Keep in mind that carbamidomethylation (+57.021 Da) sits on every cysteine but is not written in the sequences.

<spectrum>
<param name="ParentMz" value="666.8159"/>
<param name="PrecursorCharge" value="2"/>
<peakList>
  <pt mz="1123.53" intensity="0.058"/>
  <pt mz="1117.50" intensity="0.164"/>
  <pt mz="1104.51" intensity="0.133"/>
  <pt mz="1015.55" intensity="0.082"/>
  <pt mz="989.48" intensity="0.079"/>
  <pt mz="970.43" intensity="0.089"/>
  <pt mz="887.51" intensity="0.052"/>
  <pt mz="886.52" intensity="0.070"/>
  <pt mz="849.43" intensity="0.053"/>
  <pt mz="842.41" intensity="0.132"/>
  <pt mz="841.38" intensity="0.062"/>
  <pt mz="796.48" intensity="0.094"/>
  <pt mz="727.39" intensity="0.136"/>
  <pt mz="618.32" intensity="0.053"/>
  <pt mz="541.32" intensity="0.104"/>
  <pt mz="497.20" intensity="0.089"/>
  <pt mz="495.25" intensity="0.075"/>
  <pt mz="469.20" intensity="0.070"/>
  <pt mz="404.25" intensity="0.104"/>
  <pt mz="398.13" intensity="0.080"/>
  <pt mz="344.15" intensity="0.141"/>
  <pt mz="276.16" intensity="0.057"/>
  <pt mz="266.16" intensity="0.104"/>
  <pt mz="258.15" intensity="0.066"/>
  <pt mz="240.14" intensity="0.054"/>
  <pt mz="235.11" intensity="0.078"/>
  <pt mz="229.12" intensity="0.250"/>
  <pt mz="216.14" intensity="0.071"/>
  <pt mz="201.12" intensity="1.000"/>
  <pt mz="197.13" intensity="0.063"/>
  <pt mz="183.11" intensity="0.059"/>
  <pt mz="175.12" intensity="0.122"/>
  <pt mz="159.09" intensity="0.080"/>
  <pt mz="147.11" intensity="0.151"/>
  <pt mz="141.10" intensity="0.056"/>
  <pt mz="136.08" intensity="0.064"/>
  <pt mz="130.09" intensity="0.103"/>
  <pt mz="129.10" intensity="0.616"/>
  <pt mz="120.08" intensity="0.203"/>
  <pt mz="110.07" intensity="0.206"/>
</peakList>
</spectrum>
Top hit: DLDFDWHKEK
ID confidence: 0.99
Molecular formula: C61H85N15O19 | Calculated monoisotopic mass: 1331.6146 Da | Share of listed intensity explained: 70% | Bonds covered: 8 of 9 | Protein match: Dystonin (DST, Q03001) | Precursor neutral mass: 1331.617 Da | Order taken from the database: D1-L2
Peak assignments:
mz,ion
147.11,y1
276.16,y2
404.25,y3
541.32,y4
727.39,y5
842.41,y6
989.48,y7
495.25,y7^2
1104.51,y8
229.12,b2
344.15,b3
129.10,y1-H2O
130.09,y1-NH3
258.15,y2-H2O
201.12,a2
266.16,internal-HK
110.07,imm. H
120.08,imm. F
159.09,imm. W

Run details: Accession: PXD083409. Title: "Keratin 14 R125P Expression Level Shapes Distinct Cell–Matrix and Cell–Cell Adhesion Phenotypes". Derived from Homo sapiens. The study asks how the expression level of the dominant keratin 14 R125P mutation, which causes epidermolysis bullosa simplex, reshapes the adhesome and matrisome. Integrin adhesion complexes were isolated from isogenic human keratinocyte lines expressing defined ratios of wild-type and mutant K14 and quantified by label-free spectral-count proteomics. The proteins underwent trypsin digestion. The instrument used was Q Exactive HF.